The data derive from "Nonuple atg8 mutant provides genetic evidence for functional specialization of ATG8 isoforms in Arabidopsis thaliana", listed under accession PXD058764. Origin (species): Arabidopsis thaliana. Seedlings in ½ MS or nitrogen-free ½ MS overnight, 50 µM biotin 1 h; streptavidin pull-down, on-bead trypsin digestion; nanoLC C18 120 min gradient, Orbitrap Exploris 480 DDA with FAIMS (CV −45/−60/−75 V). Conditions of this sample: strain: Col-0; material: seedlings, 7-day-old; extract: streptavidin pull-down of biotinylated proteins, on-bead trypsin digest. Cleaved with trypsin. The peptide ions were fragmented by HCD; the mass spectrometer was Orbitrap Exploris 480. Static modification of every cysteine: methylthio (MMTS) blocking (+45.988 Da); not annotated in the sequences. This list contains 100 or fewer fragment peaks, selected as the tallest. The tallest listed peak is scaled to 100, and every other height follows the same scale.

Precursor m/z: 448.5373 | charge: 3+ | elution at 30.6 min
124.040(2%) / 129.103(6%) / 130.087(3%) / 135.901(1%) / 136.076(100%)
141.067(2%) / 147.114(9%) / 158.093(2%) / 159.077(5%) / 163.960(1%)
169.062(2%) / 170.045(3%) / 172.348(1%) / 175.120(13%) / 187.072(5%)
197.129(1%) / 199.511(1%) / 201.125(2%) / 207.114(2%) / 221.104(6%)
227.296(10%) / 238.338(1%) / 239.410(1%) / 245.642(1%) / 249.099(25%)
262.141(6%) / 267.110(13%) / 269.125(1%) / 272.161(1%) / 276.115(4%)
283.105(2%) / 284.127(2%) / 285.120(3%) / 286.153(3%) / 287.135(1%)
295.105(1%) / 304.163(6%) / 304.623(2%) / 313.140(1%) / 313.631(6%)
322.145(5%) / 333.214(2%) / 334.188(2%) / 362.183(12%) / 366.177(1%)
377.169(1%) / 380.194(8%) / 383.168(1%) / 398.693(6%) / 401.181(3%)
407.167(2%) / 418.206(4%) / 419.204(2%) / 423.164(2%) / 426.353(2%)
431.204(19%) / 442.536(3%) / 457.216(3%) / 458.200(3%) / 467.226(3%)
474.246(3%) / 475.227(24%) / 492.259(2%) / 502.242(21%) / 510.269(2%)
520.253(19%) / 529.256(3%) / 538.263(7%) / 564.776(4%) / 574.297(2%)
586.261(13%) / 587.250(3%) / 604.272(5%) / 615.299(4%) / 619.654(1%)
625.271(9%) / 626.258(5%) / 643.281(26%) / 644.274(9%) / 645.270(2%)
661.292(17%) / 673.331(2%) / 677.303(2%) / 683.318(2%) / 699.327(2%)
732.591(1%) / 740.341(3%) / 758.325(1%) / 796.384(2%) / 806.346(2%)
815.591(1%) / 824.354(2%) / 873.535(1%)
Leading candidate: unknown